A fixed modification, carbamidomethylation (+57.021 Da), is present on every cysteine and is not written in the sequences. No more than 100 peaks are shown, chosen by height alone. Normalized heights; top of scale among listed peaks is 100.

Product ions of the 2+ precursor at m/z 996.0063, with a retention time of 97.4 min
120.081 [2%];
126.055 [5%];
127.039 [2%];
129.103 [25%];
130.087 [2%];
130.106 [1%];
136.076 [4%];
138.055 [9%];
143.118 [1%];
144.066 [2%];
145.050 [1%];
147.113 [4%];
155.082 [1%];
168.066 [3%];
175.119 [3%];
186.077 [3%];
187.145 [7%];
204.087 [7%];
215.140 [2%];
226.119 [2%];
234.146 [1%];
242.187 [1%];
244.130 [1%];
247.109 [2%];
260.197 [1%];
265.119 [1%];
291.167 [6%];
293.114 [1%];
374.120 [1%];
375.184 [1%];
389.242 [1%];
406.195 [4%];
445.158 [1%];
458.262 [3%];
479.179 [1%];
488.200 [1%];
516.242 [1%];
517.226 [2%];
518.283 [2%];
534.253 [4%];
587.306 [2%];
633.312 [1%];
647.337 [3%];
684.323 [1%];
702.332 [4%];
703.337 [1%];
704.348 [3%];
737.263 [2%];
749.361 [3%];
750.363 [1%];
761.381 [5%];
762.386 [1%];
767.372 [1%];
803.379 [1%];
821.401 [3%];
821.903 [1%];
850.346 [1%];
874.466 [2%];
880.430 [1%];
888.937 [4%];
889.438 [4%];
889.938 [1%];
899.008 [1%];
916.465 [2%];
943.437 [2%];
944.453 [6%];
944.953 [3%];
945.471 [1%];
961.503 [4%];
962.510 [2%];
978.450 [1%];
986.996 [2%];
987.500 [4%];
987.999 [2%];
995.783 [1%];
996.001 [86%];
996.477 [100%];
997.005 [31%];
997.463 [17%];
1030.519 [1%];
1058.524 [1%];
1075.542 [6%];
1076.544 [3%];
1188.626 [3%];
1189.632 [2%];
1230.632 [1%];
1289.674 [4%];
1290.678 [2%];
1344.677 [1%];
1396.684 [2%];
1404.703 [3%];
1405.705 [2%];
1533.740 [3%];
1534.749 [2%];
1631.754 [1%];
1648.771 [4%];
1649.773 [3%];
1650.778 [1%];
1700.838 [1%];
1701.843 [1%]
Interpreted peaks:
147.113 → y1
234.146 → y2
291.167 → y3
406.195 → y4
534.253 → y5
647.337 → y6
761.381 → y7
874.466 → y8
961.503 → y9
1075.542 → y10
1188.626 → y11
1289.674 → y12
1404.703 → y13
1533.740 → y14
767.372 → y14++
1648.771 → y15
888.937 → y16++
945.471 → y17++
215.140 → b2
458.262 → b4
587.306 → b5
702.332 → b6
803.379 → b7
916.465 → b8
1230.632 → b11
1344.677 → b12
1700.838 → b15
129.103 → y1-H2O
130.087 → y1-NH3
516.242 → y5-H2O
517.226 → y5-NH3
1058.524 → y10-NH3
1631.754 → y15-NH3
880.430 → y16-NH3++
684.323 → b6-H2O
187.145 → a2
986.996 → parent-H2O++
996.001 → parent++
242.187 → internal LK
244.130 → internal KD
488.200 → internal KDED
130.106 → y1-H2O 13C
703.337 → b6 13C
762.386 → y7 13C
889.438 → y16++ 13C
889.938 → y16++ 13C2
962.510 → y9 13C
987.500 → parent-H2O++ 13C
987.999 → parent-H2O++ 13C2
1076.544 → y10 13C
1189.632 → y11 13C
1290.678 → y12 13C
1405.705 → y13 13C
1534.749 → y14 13C
1649.773 → y15 13C
1650.778 → y15 13C2
1701.843 → b15 13C
Ranking: {"TLKDEDTLNSLNIQDGSK": 0.99}
Mods: none; Calculated mass: 1989.9855 Da; Error: +6.3 ppm; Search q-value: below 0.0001; Residues whose order the peaks leave open: none

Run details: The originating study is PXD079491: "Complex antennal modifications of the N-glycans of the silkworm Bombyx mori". The sample derives from Bombyx mori. The sample: extract: HILIC glycopeptide enrichment, trypsin in-solution digest. Proteolytic enzyme: trypsin. The instrument was Q Exactive HF, and the fragmentation method was HCD.